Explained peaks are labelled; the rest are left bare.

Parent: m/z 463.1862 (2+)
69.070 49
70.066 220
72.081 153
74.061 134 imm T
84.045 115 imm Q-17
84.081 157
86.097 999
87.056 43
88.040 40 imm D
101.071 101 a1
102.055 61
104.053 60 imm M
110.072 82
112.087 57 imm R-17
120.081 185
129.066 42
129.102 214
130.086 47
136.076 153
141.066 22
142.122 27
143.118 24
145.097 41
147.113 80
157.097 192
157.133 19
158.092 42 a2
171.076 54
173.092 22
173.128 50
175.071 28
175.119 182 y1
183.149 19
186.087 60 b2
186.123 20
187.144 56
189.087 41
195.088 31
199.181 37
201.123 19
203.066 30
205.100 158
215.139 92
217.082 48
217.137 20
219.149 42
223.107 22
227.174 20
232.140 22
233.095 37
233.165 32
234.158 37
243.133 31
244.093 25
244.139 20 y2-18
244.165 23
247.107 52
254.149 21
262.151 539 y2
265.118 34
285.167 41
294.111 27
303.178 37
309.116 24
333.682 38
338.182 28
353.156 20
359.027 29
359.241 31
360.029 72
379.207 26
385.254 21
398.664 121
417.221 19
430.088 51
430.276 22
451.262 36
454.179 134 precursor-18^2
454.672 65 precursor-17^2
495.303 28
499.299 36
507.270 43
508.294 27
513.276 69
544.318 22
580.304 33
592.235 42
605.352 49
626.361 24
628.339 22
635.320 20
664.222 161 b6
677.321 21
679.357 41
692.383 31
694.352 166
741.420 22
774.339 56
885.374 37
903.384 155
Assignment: QGDM[Oxidation]TDSR (confidence 80%); or something else (confidence 20%)
Observed mass: 924.358 Da

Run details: The study covers Homo sapiens and Mus musculus. The digest was prepared with trypsin. For these measurements the instrument was Q Exactive.